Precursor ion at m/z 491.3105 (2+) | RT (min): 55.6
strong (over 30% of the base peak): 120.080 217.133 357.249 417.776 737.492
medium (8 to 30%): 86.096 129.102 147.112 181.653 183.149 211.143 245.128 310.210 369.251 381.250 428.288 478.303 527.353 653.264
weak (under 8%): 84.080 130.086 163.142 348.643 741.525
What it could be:
  FPPLVAPIK - secure
Formula: C50H80N10O10; Theoretical neutral mass: 980.6059 Da; Precursor error: +0.6 ppm; Observed mass: 980.606 Da
What each peak is:
84.080  K-17 immonium
86.096  L/I immonium
120.080  F immonium
129.102  y1-18
130.086  y1-17
147.112  y1
183.149  int. PL-28
211.143  int. PL
217.133  a2
245.128  b2
310.210  int. PLV
357.249  y3
369.251  y7^2
381.250  int. PLVA
417.776  y8^2
428.288  y4
478.303  int. PPLVA
527.353  y5
737.492  y7

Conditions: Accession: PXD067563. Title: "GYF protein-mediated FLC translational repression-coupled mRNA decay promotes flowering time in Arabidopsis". The sample was obtained from Arabidopsis thaliana. GFP-Trap immunoprecipitation followed by mass spectrometry was used to identify proteins interacting with the GYF1 protein, which regulates FLC mRNA decay and translation and thereby flowering time in Arabidopsis. One-week-old gyf-1 seedlings complemented with pGYF1-GYF1-GFP were compared with wild-type seedlings lacking the GFP fusion, which served as a background control. The sample: material: seedlings; time: 1 week old; genotype: gyf-1 complemented with pGYF1-GYF1-GFP; treatment: GFP-Trap pull-down; extract: GFP-Trap immunoprecipitate, on-bead digest. Enzyme used for proteolysis: trypsin. MS2 spectra: HCD, acquired on Orbitrap Eclipse.